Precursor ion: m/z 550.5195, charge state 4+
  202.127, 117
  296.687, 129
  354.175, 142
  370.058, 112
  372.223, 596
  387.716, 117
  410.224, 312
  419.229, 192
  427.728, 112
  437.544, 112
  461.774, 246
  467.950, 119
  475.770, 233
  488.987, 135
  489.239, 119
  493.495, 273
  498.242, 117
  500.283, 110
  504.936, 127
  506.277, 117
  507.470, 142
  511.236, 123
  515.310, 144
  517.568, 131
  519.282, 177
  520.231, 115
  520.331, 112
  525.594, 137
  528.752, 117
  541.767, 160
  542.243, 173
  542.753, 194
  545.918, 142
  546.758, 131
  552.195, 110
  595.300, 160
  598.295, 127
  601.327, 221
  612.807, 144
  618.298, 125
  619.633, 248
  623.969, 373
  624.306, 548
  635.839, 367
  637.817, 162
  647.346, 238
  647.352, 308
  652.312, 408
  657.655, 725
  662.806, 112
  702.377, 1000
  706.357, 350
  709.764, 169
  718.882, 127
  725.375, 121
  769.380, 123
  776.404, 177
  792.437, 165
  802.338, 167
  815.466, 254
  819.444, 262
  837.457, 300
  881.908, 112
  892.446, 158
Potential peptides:
#1 DITSEKNHQQELEQSEKR, 90%
Elemental formula: C89H147N29O36 | Mass error: -3.4 ppm | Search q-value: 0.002 | Stretches of unproven order: D1-I2, S4-N7, Q9-E11, S15-R18
Peak labels: b11³⁺ at 437.544; y16⁴⁺ at 493.495; y4 at 519.282; y15³⁺ at 623.969; y15³⁺ M+1 at 624.306; y10²⁺ at 637.817; y5 at 647.346; y16³⁺ at 657.655; y11²⁺ at 706.357; y6 at 776.404

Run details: Organism of origin: Flavobacterium sp. F52. Sample details: strain: DSM2064 (UW101); material: whole cells; medium: minimal A medium with xyloglucan. The proteins had been digested by trypsin. MS used: Orbitrap Fusion.